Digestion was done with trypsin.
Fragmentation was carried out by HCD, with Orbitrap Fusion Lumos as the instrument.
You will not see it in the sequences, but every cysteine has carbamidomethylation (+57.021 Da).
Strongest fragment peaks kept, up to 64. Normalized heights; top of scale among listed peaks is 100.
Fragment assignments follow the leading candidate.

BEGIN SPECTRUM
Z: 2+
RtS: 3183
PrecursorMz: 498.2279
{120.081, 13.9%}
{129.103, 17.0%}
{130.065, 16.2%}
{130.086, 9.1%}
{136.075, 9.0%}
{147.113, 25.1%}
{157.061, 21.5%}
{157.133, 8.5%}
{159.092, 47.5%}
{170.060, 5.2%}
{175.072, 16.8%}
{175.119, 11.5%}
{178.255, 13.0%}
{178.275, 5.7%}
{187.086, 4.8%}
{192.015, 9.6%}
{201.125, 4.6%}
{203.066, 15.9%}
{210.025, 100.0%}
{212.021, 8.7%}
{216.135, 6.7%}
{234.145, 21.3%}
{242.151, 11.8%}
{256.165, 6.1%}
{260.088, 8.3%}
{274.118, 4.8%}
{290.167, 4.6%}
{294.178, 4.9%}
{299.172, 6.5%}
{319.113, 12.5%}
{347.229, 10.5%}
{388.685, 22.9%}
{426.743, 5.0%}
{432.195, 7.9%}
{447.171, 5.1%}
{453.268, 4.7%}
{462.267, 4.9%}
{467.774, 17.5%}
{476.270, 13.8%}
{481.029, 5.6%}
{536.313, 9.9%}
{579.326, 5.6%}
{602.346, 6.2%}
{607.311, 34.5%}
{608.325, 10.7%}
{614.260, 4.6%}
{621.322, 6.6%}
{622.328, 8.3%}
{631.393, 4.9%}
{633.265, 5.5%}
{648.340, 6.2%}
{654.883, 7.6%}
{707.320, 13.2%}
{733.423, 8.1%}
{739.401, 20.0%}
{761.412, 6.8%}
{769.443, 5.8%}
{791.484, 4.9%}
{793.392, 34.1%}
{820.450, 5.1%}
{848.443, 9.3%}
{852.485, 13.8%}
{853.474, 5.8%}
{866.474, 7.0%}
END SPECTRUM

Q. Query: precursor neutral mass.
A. Using (m/z − 1.00728) × 2, the mass is 994.441 Da.

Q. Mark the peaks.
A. y(1)-H2O = 129.10, y(1)-NH3 = 130.09, y(1) = 147.11, immonium W = 159.09, a(2) = 175.07, b(2) = 203.07, y(2)-H2O = 216.14, y(2) = 234.15, y(3) = 347.23, y(6)-NH3^2 = 388.69, int. WME = 447.17, y(4) = 476.27, y(5) = 607.31, y(6) = 793.39

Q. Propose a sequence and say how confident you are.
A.
1) SDWMELSK	0.99

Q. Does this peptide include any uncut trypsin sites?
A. No site was missed.

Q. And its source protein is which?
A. Dihydropyrimidine dehydrogenase [NADP(+)] (Dpyd, Q8CHR6), residues 648 to 655.

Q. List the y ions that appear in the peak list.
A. y1, y2, y3, y4, y5 and y6.